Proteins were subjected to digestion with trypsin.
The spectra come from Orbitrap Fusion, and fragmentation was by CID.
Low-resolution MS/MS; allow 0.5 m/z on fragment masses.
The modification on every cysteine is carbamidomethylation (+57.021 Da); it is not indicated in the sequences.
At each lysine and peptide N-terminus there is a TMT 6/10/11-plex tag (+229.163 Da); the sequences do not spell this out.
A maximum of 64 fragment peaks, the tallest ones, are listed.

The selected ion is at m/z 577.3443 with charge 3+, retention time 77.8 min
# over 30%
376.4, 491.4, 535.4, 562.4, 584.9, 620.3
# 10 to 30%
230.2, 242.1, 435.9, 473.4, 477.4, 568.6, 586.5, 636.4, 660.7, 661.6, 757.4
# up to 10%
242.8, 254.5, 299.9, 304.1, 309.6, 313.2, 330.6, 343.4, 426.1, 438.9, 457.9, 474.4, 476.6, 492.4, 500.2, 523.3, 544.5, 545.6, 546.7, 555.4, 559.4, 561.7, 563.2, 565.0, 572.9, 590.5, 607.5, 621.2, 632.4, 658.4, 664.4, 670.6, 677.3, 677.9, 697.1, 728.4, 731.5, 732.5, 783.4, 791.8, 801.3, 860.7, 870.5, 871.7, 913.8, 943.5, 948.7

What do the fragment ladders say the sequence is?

The precursor ion at m/z 577.3443 carries charge 3+, so its neutral mass is 1729.011 Da.

y series, C-terminal end first, starting from the mass of water plus a proton (19.018):
y1 376.4: +357.4 = K(+229.16)
y2 491.4: +115.0 = D
y3 562.4: +71.0 = A
y4 661.6: +99.2 = V
y5 732.5: +70.9 = A
y6 860.7: +128.2 = Q
Whole peptide (MH+) minus the last y ion: 869.3 = residues left unassigned

Reading from the N-terminal end, the b series starts at a proton (1.007):
b(n) 658.4: +657.4 = a gap that may be A + K(+229.16), after taking off the terminal +229.16 (this step gives no order)
b(n) 757.4: +99.0 = V
b(n) 870.5: +113.1 = L/I

So far the sequence reads [657.4 Da]VLQAVADK, with masses in place of the unread parts. I and L are not distinguished.

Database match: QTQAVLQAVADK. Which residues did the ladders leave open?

[+229.1629]-QTQA accounts for the 657.4 gap (calc. 657.365).
The whole peptide comes to 1729.014 Da, against 1729.011 measured.

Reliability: firm, 99%
Fragment ions: {"y1": 376.4, "y2": 491.4, "y3": 562.4, "y4": 661.6, "y5": 732.5, "y6": 860.7, "y10^2+": 636.4, "b2^2+": 230.2, "b4": 658.4, "b5": 757.4, "b6": 870.5, "b6^2+": 435.9, "b8^2+": 535.4, "b9^2+": 584.9, "b10^2+": 620.3, "y2-18": 473.4, "y3-18": 544.5, "a3": 559.4, "y2 M+1": 492.4, "y3-18 M+1": 545.6, "b6 M+1": 871.7}